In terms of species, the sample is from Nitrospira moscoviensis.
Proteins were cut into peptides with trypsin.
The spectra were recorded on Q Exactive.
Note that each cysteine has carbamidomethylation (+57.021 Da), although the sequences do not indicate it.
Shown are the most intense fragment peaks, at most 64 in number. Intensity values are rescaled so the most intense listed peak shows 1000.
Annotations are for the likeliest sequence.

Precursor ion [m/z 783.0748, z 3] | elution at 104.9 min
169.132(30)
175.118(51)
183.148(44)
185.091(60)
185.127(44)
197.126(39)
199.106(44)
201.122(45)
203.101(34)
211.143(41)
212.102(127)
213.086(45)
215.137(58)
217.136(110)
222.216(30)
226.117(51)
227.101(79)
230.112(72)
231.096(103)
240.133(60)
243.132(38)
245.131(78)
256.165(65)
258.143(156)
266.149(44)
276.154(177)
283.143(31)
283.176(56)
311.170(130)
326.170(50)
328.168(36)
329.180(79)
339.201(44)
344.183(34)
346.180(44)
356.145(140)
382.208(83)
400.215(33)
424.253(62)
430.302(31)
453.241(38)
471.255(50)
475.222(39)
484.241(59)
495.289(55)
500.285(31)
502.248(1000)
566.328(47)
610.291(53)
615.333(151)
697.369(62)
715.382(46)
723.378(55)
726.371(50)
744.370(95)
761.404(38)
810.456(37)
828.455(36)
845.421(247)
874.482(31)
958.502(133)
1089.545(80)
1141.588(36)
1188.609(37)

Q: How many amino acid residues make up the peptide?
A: A total of 22 residues.

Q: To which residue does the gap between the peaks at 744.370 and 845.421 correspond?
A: A residue mass of 101.048, that of threonine (T), matches the observed gap of 101.051.

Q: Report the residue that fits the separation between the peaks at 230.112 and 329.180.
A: The distance between the peaks is 99.068, which fits the residue mass of valine (V), 99.068.

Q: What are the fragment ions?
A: 276.154 y2, 203.101 y3^2, 502.248 y4, 615.333 y5, 744.370 y6, 845.421 y7, 958.502 y8, 1089.545 y9, 1188.609 y10, 230.112 b3, 329.180 b4, 400.215 b5, 471.255 b6, 715.382 b8, 828.455 b9, 258.143 y2-H2O, 484.241 y4-H2O, 726.371 y6-H2O, 212.102 b3-H2O, 311.170 b4-H2O, 382.208 b5-H2O, 453.241 b6-H2O, 566.328 b7-H2O, 697.369 b8-H2O, 810.456 b9-H2O, 1141.588 b12-H2O, 183.148 internal IP-CO, 185.127 internal AL, 197.126 internal LT-H2O, 199.106 internal PE-CO, 211.143 internal IP, 213.086 internal TE-H2O, 215.137 internal LT, 217.136 internal LM-CO, 227.101 internal PE, 231.096 internal TE, 243.132 internal EI, 245.131 internal LM, 256.165 internal AAL, 328.168 internal MLT-H2O, 346.180 internal MLT, 356.145 internal PEE, 475.222 internal MITE

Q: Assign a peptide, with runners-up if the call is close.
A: AASVAALMLTTEVMITEIPEEK (very strong, 99%)

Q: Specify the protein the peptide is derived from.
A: Chaperonin GroEL (groEL, A0A0K2G9S5), residues 506 to 527.